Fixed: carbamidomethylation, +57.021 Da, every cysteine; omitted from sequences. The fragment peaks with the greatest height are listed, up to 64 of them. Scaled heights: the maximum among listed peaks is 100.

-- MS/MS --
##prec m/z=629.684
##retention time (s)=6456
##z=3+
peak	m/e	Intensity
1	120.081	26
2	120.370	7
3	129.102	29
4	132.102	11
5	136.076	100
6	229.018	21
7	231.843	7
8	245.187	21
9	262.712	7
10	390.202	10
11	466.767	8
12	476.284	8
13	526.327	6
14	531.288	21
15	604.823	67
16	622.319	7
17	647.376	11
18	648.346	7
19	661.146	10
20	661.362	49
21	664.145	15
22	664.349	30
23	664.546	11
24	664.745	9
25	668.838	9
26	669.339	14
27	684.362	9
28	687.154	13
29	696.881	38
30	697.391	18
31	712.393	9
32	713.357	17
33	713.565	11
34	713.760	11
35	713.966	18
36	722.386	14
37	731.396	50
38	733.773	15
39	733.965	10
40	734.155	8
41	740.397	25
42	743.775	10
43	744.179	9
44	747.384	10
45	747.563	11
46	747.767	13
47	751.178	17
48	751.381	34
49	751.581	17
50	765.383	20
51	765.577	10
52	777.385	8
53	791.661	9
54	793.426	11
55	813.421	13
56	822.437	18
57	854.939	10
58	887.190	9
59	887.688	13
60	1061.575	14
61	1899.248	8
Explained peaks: 132.102 [y(1) +L], 245.187 [y(2) +L], 722.386 [b(6)], 466.767 [b(8)++ +PI], 1061.575 [b(9) +E], 531.288 [b(9)++], 604.823 [b(10)++ +F], 661.362 [b(11)++ +L], 696.881 [b(12)++ +A], 740.397 [b(13)++ +S], 731.396 [b(13)-H2O++], 813.421 [b(14)-NH3++], 390.202 [internal IEF], 120.081 [imm F], 136.076 [imm Y]
Top candidate: KERPPNPIEFLASYLL (confident)
PTMs: none
Formula: C89H139N21O24
Calculated mass: 1886.0302 Da
Stretches of unproven order: K1-N6, P7-I8

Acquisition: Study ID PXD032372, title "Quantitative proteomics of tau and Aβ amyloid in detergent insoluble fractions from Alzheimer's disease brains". The sample was obtained from Homo sapiens. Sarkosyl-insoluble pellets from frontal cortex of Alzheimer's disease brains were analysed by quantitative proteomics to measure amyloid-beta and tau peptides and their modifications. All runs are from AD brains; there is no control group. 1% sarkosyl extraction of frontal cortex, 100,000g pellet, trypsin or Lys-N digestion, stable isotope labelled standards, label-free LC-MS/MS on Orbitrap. Sample conditions: material: frontal cortex; clinical group: Alzheimer's disease. Proteins were subjected to digestion with Lys-N. Fragment spectra were generated by HCD and measured on Orbitrap Eclipse.